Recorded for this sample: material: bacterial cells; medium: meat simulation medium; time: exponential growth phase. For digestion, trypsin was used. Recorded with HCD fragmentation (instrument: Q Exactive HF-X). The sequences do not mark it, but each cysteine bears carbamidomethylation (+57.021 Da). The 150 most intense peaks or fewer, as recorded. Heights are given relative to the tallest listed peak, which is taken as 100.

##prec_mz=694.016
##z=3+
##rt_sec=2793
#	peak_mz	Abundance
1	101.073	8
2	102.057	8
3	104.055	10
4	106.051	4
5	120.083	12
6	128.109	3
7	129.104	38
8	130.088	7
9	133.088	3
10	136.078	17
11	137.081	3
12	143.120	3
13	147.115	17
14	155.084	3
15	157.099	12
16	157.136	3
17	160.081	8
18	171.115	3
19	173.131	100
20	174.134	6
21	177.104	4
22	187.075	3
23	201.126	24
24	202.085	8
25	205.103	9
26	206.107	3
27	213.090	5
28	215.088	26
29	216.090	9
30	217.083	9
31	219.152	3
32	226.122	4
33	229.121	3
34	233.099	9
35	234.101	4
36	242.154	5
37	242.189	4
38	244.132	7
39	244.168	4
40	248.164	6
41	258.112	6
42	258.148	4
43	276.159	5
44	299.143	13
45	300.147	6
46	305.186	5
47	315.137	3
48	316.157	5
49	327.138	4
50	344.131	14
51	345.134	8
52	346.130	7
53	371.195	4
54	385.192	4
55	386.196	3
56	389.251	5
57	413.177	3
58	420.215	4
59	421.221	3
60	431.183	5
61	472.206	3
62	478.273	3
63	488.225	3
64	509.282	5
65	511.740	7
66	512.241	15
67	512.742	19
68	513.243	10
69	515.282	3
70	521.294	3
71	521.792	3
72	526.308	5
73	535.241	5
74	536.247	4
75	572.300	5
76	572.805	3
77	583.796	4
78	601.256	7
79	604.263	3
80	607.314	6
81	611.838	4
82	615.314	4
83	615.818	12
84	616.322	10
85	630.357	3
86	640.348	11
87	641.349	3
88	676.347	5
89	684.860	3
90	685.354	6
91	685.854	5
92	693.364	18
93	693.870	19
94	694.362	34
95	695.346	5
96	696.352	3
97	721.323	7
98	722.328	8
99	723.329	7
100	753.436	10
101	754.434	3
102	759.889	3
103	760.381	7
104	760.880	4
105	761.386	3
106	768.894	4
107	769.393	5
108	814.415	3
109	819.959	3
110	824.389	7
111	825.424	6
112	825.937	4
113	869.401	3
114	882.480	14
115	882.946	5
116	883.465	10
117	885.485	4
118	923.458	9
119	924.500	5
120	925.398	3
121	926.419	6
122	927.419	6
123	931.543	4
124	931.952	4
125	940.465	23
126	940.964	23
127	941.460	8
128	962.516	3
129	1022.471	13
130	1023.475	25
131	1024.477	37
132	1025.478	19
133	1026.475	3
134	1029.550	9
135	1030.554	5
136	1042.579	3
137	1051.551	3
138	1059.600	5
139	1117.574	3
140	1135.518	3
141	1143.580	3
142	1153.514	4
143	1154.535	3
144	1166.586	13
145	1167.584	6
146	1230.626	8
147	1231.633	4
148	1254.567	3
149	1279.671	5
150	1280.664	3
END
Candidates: {"SIDDIQELN(+0.98)KVEADNFTK": "99%"}
PTMs: deamidation on N9 | Monoisotopic mass: 2079.0008 Da | Cleavages seen: 12 of 17 | Protein's organism: Carnobacterium divergens | Neutral mass: 2079.026 Da | Residues the ladder does not order: S1-I2, Q6-E7, E12-D14, N15-F16
Fragment assignments: 101.07 -> immonium Q, 102.06 -> immonium E, 120.08 -> immonium F, 129.10 -> y1-H2O, 130.09 -> y1-NH3, 147.12 -> y1, 173.13 -> a2, 174.13 -> a2 iso1, 201.13 -> b2, 248.16 -> y2, 316.16 -> b3, 371.20 -> internal IQE, 413.18 -> b4-H2O, 431.18 -> b4, 509.28 -> y4, 583.80 -> y10^2+, 759.89 -> y13-H2O^2+, 760.38 -> y13-NH3^2+, 760.88 -> y13-NH3^2+ iso1, 761.39 -> y13-NH3^2+ iso2, 768.89 -> y13^2+, 769.39 -> y13^2+ iso1, 824.39 -> y7, 882.95 -> y15^2+, 923.46 -> y8, 931.95 -> y16-NH3^2+, 940.47 -> y16^2+, 940.96 -> y16^2+ iso1, 941.46 -> y16^2+ iso2, 1051.55 -> y9, 1166.59 -> y10, 1167.58 -> y10 iso1, 1279.67 -> y11, 1280.66 -> y11 iso1